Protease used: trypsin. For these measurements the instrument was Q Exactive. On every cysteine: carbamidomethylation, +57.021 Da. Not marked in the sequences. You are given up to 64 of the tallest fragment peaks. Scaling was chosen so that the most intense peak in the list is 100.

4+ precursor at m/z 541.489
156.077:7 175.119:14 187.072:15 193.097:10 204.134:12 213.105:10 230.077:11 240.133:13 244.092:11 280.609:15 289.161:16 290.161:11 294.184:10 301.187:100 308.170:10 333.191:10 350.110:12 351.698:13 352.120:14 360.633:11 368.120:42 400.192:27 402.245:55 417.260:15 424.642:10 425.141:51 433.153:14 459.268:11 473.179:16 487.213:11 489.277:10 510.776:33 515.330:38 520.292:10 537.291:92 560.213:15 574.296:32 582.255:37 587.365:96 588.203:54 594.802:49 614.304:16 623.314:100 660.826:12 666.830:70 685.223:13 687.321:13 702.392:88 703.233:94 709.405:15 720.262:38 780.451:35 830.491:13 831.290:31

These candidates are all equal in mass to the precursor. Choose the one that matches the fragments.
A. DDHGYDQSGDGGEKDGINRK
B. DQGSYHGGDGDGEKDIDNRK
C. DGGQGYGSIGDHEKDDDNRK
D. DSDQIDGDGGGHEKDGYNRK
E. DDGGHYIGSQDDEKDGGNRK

A.

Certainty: firm
Marked peaks: y3 = 417.260, y5 = 587.365, y5^2+ = 294.184, y6 = 702.392, y6^2+ = 351.698, y7 = 830.491, y10^2+ = 537.291, y11^2+ = 594.802, y12^2+ = 623.314, y13^2+ = 666.830, b3 = 368.120, b4 = 425.141, b5 = 588.203, b6 = 703.233, b6^2+ = 352.120, b7 = 831.290, y12-H2O^2+ = 614.304, b3-H2O = 350.110, b6-H2O = 685.223, a5 = 560.213, internal GE = 187.072, internal GDG = 230.077, internal DQ = 244.092, internal DHGY = 473.179